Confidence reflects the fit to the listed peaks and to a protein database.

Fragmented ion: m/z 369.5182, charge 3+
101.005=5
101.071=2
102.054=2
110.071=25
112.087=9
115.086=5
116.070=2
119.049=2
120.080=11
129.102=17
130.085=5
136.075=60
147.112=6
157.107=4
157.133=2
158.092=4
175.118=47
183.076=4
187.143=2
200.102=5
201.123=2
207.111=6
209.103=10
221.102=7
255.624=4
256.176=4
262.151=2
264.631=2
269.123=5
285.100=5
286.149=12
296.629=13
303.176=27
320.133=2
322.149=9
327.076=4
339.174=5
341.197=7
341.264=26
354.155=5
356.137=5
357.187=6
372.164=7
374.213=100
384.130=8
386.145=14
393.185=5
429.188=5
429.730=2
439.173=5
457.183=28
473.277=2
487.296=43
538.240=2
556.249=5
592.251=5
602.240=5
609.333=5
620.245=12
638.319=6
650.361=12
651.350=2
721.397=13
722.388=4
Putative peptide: TM(ox)HAYLAQR 99%
Elemental formula: C47H75N15O14S
Theoretical neutral mass: 1105.5339 Da
Share of listed intensity explained: 72%
Bonds covered: 7 of 8
From protein: Ion-translocating oxidoreductase complex subunit G (rnfG, Q9KT90)
Precursor neutral mass: 1105.533 Da
Marked peaks: {"175.12": "y1", "303.18": "y2", "374.21": "y3", "487.30": "y4", "650.36": "y5", "721.40": "y6", "429.73": "y7++", "386.15": "b3", "457.18": "b4", "620.25": "b5", "157.11": "y1-H2O", "158.09": "y1-NH3", "286.15": "y2-NH3", "357.19": "y3-NH3", "322.15": "b3-CH4SO", "393.19": "b4-CH4SO", "439.17": "b4-H2O", "556.25": "b5-CH4SO", "602.24": "b5-H2O", "429.19": "a4", "592.25": "a5", "200.10": "int(AQ)", "209.10": "int(HA)", "285.10": "int(M(ox)H)", "356.14": "int(M(ox)HA)", "372.16": "int(HAY)", "101.07": "immonium Q", "110.07": "immonium H", "112.09": "immonium R-NH3", "136.08": "immonium Y"}

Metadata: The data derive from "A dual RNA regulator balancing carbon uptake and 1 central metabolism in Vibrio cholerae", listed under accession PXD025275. Derived from Vibrio cholerae O1 biovar El Tor str. N16961. The sample: material: cell lysate immunoprecipitate; genotype: wild type with SPA-tagged vcdP over-expression plasmid; treatment: anti-FLAG pull-down; medium: LB; time: mid-log phase. The digestion used trypsin. Mass spectrometer Q Exactive Plus, fragmentation HCD.